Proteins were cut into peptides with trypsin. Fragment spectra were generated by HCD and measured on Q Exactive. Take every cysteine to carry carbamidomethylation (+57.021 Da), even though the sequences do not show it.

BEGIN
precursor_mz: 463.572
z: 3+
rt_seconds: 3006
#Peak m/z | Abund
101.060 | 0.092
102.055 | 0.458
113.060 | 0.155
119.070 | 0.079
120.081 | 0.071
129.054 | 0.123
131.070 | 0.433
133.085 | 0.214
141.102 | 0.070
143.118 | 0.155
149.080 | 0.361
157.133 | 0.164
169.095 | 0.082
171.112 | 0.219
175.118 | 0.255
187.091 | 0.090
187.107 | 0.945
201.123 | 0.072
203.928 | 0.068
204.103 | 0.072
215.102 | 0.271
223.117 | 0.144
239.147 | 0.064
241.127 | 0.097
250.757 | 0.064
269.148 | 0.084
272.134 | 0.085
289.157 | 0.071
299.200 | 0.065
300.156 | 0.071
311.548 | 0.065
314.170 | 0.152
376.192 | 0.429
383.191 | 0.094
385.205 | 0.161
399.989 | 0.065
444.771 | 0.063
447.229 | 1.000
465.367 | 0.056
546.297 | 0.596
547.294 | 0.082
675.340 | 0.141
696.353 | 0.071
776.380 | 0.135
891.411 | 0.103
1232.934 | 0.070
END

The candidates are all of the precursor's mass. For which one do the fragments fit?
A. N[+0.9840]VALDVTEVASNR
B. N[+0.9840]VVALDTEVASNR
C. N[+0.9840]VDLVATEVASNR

Pick B, N[+0.9840]VVALDTEVASNR. How many b and y ions does each candidate match? 8 for A, 11 for B and 8 for C.

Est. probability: 0.98
Fragment matches:
y4	447.229
a2	187.107
y5	546.297
imm E	102.055
y3	376.192
b2	215.102
y1	175.118
VA internal	171.112
b4	385.205
VA-CO internal	143.118
b3	314.170
y6	675.340
y7	776.380
y8	891.411
y2-NH3	272.134
ALD internal	300.156
y2	289.157
b7-H2O	696.353